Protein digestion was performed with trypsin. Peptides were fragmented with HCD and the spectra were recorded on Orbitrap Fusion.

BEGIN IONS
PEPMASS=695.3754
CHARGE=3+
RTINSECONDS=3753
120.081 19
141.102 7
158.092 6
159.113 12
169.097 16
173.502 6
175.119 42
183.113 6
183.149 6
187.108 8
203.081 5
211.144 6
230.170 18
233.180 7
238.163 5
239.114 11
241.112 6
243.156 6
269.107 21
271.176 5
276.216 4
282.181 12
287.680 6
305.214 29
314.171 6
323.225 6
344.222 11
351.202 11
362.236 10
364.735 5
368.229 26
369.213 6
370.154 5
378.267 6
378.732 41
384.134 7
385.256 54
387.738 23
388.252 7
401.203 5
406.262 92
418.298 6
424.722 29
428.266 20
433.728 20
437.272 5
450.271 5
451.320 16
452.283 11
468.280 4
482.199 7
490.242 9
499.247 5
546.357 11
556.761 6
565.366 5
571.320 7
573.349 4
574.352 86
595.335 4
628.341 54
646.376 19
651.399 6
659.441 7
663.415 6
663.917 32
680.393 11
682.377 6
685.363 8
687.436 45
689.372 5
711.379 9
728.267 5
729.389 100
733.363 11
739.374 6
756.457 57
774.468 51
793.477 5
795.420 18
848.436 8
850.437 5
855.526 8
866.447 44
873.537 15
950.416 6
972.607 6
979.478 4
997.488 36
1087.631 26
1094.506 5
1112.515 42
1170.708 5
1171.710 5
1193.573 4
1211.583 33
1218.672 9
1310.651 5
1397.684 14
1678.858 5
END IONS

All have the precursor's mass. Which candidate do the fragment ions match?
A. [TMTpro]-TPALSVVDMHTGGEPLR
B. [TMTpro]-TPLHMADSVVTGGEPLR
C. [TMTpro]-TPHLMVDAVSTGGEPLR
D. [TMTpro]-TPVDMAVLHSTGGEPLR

A, which is [TMTpro]-TPALSVVDMHTGGEPLR. Matched b and y ions: 24 for A, 8 for B, 8 for C and 9 for D.

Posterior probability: 0.99
Fragment matches:
141.102	internal-PA-28
158.092	y1-17
159.113	internal-SV-28
169.097	internal-PA
175.119	y1
183.149	internal-PL-28
187.108	internal-SV
211.144	internal-PL
239.114	internal-HT
241.112	internal-MH-28
269.107	internal-MH
271.176	y2-17
282.181	internal-PAL
305.214	whole tag
314.171	internal-VVD
368.229	y3-17
369.213	internal-PALS
370.154	internal-MHT
378.267	a1
384.134	internal-DMH
385.256	y3
401.203	internal-SVVD
406.262	b1
424.722	y8-18^2
433.728	y8^2
468.280	internal-PALSV
490.242	y9-18^2
499.247	y9^2
546.357	a3
556.761	y10^2
571.320	y5
574.352	b3
628.341	y6
659.441	a4
687.436	b4
689.372	precursor-18^3
711.379	y7-18
729.389	y7
756.457	b5-18
774.468	b5
848.436	y8-18
850.437	b14^2
855.526	b6-18
866.447	y8
873.537	b6
972.607	b7
979.478	y9-18
997.488	y9
1087.631	b8
1094.506	y10-18
1112.515	y10
1193.573	y11-18
1211.583	y11
1218.672	b9
1310.651	y12
1397.684	y13
1678.858	y16